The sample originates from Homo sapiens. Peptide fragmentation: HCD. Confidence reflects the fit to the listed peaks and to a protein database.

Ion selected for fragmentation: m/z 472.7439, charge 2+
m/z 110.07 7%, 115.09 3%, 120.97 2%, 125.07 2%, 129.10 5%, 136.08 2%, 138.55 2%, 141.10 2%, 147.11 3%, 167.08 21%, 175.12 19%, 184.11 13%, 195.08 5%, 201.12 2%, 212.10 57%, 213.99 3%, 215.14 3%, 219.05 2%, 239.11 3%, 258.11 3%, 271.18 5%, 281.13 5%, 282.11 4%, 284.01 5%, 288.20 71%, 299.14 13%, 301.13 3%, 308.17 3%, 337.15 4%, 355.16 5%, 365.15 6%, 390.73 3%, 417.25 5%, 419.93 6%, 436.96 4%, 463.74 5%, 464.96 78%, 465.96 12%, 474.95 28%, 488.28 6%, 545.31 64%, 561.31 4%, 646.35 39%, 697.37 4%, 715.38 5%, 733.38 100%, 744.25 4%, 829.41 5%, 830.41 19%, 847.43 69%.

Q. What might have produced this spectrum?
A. PNSTGAEIR (confidence 0.99)

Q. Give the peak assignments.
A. y1 (175.12); a2 (184.11); b2-NH3 (195.08); b2 (212.10); int(GAE) (258.11); y2-NH3 (271.18); b3-H2O (281.13); b3-NH3 (282.11); y2 (288.20); b3 (299.14); y3 (417.25); precursor-H2O++ (463.74); y4 (488.28); y5 (545.31); y6 (646.35); y7-H2O (715.38); y7 (733.38); y8-H2O (829.41); y8-NH3 (830.41); y8 (847.43)

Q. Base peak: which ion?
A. The signal at m/z 733.38 is annotated y7: the last 7 residues (STGAEIR), charge 1+.

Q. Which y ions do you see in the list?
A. y1, y2, y3, y4, y5, y6, y7 and y8.

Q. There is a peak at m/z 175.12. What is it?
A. The ion observed at m/z 175.12 is y1. It represents the last residue (R), charge 1+.

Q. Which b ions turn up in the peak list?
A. b2 and b3.